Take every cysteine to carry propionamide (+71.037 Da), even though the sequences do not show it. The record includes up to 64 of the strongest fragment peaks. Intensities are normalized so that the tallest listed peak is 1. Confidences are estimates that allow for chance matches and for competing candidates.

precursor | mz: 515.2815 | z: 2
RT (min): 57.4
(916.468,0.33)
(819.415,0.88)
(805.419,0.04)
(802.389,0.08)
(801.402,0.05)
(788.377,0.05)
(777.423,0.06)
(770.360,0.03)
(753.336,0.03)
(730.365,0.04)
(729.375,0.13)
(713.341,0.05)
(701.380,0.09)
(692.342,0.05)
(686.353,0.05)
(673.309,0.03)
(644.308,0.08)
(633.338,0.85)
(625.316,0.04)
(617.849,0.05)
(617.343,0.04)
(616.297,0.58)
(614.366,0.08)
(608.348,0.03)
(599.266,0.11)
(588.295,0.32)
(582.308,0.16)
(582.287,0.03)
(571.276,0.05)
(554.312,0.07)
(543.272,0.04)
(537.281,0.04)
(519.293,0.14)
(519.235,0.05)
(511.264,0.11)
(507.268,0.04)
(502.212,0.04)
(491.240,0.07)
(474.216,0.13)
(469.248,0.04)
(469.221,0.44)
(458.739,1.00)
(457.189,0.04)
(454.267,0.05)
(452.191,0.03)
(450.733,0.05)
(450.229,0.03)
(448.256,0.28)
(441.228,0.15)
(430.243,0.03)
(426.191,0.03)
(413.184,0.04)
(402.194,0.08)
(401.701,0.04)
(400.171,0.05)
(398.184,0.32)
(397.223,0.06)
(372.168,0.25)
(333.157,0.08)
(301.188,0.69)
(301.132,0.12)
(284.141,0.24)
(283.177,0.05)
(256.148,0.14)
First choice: LPWNAFPGK
Confidence: 0.80
Other candidates: IPWNAFPGK (prob. 0.20)
Leucine and isoleucine cannot be told apart here.
Assigned peaks, assuming the first: [(283.177, "y3-H2O"), (284.141, "PW internal"), (301.132, "WN internal"), (301.188, "y3"), (333.157, "NAF internal"), (372.168, "WNA internal"), (397.223, "b3"), (398.184, "PWN internal"), (401.701, "y7-NH3++"), (430.243, "y4-H2O"), (448.256, "y4"), (450.229, "y8-NH3++"), (458.739, "y8++"), (469.221, "PWNA internal"), (511.264, "b4"), (519.235, "WNAF internal"), (519.293, "y5"), (554.312, "a5"), (582.308, "b5"), (633.338, "y6"), (701.380, "a6"), (713.341, "PWNAFP internal"), (729.375, "b6"), (802.389, "y7-NH3"), (819.415, "y7"), (916.468, "y8")]

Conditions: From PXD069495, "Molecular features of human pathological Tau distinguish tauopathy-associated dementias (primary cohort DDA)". Sample source (organism): Homo sapiens. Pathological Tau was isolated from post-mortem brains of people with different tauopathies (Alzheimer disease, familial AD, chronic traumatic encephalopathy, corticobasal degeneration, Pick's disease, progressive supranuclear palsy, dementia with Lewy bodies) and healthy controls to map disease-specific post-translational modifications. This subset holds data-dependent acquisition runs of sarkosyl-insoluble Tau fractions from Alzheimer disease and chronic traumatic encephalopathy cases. Cleavage enzyme: trypsin. Instrument used: timsTOF Pro.